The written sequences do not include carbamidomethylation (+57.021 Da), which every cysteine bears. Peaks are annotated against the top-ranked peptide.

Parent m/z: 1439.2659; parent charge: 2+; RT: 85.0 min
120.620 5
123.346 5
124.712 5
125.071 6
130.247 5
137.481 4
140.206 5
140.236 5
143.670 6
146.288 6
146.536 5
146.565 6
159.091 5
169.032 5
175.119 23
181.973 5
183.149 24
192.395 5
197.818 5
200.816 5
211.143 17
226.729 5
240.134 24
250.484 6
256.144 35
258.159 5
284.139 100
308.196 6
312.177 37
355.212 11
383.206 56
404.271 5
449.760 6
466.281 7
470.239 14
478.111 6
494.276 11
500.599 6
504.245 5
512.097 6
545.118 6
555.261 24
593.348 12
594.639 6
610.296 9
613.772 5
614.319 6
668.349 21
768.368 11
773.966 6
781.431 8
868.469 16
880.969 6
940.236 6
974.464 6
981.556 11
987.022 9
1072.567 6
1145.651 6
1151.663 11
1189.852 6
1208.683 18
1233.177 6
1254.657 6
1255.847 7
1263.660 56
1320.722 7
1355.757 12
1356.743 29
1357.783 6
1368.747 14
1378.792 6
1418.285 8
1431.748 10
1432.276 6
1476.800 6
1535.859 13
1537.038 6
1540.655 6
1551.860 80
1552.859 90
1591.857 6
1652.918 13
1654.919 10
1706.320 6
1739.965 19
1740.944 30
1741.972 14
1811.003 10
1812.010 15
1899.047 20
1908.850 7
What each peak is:
1552.859,y(14) M+1
1551.860,y(14)
383.206,PWV internal
312.177,y(2)
240.134,b(2)
555.261,y(4)
175.119,y(1)
668.349,y(5)
1739.965,y(16)
1208.683,y(11)
868.469,y(7)
1812.010,y(17) M+1
470.239,PWVS internal
1652.918,y(15)
1355.757,y(12)
593.348,PIPWV internal
981.556,y(8)
1151.663,y(10)
494.276,PIPW internal
1811.003,y(17)
781.431,y(6)
308.196,PIP internal
1254.657,y(24)-NH3 2+
159.091,imm. W
Peptide call: (carb)-VPIPWVSGTSASTPVFGGILSLINEHR - firm, 99%
Mods: carbamylation on the N-terminus; Chemical formula: C131H205N35O38; Precursor error: -0.4 ppm; Matched intensity: 43%; Cleavages seen: 15 of 26; From protein: Tripeptidyl-peptidase 1 (TPP1, O14773); Protein positions: 466-492; Residues the ladder does not order: V1-P2, I3-S10, P14-V15, G18-I19, N24-E25

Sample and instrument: The biological source of the sample is Homo sapiens. Sample details: clinical group: histologically normal; time: adult; material: monocytes; extract: basic reversed-phase peptide fractionation; method: basic reversed-phase fractionation, LTQ Orbitrap Elite; fraction: 06. Cleaved with trypsin. Fragmented using HCD.